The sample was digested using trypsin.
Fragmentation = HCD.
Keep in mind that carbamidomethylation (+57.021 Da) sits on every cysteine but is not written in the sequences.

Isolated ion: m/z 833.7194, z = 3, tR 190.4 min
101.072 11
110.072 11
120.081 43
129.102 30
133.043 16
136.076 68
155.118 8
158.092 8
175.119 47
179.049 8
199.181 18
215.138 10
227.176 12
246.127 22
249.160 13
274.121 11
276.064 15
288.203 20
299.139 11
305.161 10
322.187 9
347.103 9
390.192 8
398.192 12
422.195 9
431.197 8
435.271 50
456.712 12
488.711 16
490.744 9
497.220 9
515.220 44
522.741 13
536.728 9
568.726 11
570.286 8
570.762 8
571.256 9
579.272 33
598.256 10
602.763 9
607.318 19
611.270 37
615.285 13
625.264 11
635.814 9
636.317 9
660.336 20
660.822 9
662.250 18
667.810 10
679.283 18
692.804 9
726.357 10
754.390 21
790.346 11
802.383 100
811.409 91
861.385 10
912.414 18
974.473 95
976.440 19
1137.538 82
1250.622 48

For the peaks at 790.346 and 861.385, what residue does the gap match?
A difference of 71.039 is observed; it matches alanine (A), residue mass 71.037.

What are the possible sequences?
AGRDDM(+15.99)KADCILYYGFGDIFR
Confidence: 0.99
Not ruled out: none close

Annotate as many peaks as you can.
101.072 [a2], 120.081 [immonium F], 133.043 [immonium C(cam)], 136.076 [immonium Y], 158.092 [y1-17], 175.119 [y1], 199.181 [int IL-28], 227.176 [int IL], 246.127 [int CI-28], 274.121 [int CI], 276.064 [int DC], 305.161 [y2-17], 322.187 [y2], 347.103 [int ADC], 422.195 [b8-18^2], 431.197 [b8^2], 435.271 [y3], 488.711 [b9^2], 515.220 [b5], 568.726 [b10^2], 598.256 [b6-64], 607.318 [y5], 625.264 [b11^2], 662.250 [b6], 726.357 [b7-64], 754.390 [y6], 790.346 [b7], 811.409 [y7], 861.385 [b8], 912.414 [b9-64], 974.473 [y8], 1137.538 [y9], 1250.622 [y10]